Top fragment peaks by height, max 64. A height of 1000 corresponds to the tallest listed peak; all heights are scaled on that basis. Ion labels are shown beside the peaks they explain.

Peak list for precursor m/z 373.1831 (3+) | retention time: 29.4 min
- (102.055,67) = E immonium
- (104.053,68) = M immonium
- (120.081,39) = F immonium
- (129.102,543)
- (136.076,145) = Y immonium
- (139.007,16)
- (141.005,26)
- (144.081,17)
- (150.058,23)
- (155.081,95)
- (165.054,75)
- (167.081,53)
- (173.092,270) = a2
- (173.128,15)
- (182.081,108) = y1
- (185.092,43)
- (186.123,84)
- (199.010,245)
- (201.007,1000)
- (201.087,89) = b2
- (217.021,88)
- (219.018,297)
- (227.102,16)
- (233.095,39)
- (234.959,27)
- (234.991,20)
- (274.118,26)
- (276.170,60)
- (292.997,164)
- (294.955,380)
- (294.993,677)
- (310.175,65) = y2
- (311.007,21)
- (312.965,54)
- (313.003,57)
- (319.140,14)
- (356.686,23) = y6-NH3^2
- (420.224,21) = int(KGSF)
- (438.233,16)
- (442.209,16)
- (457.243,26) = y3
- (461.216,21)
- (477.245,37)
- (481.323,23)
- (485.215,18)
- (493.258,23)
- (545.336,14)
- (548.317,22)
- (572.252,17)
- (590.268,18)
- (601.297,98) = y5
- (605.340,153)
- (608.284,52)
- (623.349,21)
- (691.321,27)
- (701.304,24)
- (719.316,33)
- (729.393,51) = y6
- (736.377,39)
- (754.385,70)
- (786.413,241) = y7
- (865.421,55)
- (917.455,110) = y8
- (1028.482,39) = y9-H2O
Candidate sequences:
1) AEMGKGSFKY [0.99]
Calculated mass: 1116.5274 Da | Precursor mass error: +0.1 ppm | Explained intensity: 23% | Bond coverage: 7 of 9 | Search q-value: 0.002 | Neutral mass: 1116.527 Da

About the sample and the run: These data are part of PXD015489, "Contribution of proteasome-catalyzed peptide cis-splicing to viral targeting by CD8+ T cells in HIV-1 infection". Origin (species): Homo sapiens. Recorded for this sample: strain: C8166; material: T cell line cells; treatment: HIV-1 IIIB infection; extract: HLA class I-bound peptides (W6/32 immunoprecipitation). Peptides analyzed as is, no protease digest. Source instrument: Orbitrap Fusion Lumos.